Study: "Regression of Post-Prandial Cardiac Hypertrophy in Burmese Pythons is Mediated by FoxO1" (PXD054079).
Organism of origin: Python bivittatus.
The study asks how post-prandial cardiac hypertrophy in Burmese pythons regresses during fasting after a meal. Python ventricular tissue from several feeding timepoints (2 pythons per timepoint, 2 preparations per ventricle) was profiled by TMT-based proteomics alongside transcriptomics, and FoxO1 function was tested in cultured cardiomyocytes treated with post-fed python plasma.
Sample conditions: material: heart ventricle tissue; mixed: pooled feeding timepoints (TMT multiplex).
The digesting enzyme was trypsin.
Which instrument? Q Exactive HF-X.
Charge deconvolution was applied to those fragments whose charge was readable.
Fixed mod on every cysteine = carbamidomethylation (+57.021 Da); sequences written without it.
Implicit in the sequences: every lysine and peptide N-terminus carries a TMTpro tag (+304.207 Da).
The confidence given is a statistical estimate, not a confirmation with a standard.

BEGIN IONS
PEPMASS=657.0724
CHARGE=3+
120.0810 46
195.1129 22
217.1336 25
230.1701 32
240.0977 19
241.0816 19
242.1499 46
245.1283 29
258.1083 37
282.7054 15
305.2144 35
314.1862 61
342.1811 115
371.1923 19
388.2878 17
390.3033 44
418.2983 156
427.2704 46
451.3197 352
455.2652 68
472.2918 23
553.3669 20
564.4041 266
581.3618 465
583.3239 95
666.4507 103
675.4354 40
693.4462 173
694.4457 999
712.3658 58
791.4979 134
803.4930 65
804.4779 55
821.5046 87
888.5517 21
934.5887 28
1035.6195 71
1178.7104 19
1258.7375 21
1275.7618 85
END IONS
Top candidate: IYIPPFLQELK
Reliability: confident
Modifications: only the fixed ones
Mass error: +0.4 ppm
Intensity explained: 95%
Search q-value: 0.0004
Assignments: b(3) (694.4457), b(2) (581.3618), y(1) (451.3197), y(2) (564.4041), y(3) (693.4462), b(1) (418.2983), b(4) (791.4979), int PPF (342.1811), a(3) (666.4507), int PPFLQ (583.3239), y(4) (821.5046), y(8) (1275.7618), b(6) (1035.6195), int IPPF (455.2652), y(4)-H2O (803.4930), int PPFLQE (712.3658), y(4)-NH3 (804.4779), immonium F (120.0810), int LQ (242.1499), a(1) (390.3033), y(3)-H2O (675.4354), int QE (258.1083), tag ion (305.2144), int PF (245.1283), y(5) (934.5887), int PF-CO (217.1336), int PP (195.1129), b(5) (888.5517), a(2) (553.3669), y(7) (1178.7104), int QE-H2O (240.0977), int LQE (371.1923), y(2)++ (282.7054)